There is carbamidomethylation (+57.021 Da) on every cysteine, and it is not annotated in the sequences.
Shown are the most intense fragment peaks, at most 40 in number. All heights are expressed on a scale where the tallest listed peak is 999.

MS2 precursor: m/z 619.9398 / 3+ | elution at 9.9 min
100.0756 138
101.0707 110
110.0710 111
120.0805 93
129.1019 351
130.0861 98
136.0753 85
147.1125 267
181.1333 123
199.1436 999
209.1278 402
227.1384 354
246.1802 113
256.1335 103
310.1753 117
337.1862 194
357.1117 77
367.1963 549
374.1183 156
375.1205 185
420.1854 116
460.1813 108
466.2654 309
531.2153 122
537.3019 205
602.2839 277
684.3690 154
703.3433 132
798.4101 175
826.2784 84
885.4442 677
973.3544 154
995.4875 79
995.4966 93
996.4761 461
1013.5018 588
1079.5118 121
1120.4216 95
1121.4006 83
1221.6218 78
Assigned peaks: 826.2784 is y6, 973.3544 is y7, 1120.4216 is y8, 885.4442 is b7, 337.1862 is b3-H2O, 110.0710 is imm H, 120.0805 is imm F
Shortlist:
* KEPVFHFFCDTCDR	60%
Neutral mass: 1856.798 Da

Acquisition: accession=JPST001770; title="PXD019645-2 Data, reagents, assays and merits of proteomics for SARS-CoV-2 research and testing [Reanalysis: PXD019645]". Peptides were produced with trypsin as the protease. Instrument: Orbitrap Fusion Lumos.